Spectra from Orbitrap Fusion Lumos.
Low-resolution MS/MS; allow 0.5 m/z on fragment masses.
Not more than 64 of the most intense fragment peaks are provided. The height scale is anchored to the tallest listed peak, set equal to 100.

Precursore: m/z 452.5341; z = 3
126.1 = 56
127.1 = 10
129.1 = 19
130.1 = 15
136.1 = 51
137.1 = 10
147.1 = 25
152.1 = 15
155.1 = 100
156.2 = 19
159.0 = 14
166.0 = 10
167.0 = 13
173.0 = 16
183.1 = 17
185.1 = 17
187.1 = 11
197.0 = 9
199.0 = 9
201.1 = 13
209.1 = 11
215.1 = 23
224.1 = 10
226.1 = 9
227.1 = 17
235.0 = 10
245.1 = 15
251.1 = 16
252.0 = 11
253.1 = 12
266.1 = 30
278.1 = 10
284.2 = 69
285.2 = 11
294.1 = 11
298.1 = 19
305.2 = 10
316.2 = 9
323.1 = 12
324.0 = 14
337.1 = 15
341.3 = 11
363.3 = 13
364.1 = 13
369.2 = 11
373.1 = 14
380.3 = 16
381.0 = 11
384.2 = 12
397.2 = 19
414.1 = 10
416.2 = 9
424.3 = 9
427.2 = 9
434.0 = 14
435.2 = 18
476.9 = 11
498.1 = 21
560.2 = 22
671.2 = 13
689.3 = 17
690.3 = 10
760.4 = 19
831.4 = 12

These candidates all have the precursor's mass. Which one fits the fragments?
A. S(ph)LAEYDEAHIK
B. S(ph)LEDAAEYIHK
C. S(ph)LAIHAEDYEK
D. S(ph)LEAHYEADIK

Option B: S(ph)LEDAAEYIHK.

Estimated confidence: 0.99
Peaks accounted for:
- 147.1: y1+ +K
- 284.2: y2+ +H
- 560.2: y4+ +YI
- 689.3: y5+ +E
- 760.4: y6+ +A
- 831.4: y7+ +A
- 416.2: y7++
- 129.1: y1-H2O+
- 266.1: y2-H2O+
- 183.1: b2-H3PO4+
- 427.2: b4-H3PO4+
- 253.1: a2+
- 136.1: imm Y
- 690.3: y5+ M+1